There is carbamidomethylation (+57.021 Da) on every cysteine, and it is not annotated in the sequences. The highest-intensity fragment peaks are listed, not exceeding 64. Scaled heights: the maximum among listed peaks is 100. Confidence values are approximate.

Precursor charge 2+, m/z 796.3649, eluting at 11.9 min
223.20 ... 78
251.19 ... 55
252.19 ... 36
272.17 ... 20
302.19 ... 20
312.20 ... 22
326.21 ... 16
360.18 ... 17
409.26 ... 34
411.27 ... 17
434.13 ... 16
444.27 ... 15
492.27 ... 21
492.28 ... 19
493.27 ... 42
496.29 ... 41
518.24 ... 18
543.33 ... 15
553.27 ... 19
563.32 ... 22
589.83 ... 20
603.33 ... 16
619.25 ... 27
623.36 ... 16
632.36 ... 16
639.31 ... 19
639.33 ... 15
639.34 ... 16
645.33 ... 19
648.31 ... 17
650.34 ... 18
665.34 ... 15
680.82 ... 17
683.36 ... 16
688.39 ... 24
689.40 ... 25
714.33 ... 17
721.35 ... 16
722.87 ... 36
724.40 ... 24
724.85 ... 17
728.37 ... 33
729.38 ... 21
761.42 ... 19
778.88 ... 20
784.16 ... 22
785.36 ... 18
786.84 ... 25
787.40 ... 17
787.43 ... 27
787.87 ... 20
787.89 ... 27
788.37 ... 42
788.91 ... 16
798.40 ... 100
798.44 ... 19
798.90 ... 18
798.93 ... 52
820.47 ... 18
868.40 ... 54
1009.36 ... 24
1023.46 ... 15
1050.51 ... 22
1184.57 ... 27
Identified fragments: 223.20 -> a2, 251.19 -> b2, 409.26 -> b4, 492.27 -> y4, 496.29 -> b5, 639.31 -> y5, 724.40 -> b7, 787.43 -> precursor-H2O++, 820.47 -> b8-H2O, 868.40 -> y7
ID: HISASIDNDFSEEK [99%]
Share of listed intensity explained: 23%
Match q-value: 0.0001
Organism: Saccharomyces cerevisiae
Measured neutral mass: 1590.715 Da

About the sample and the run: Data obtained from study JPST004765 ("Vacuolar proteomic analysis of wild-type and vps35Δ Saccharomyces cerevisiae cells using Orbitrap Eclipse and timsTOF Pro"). The specimen is from Saccharomyces cerevisiae. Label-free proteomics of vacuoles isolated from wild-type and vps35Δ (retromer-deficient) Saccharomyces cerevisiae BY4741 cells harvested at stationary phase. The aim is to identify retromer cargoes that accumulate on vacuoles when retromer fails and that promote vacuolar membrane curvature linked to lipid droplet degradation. Recorded for this sample: strain: BY4741; material: isolated vacuoles; genotype: vps35 deletion; time: stationary phase. Proteolytic enzyme: trypsin. Fragment tolerance: 0.5 m/z.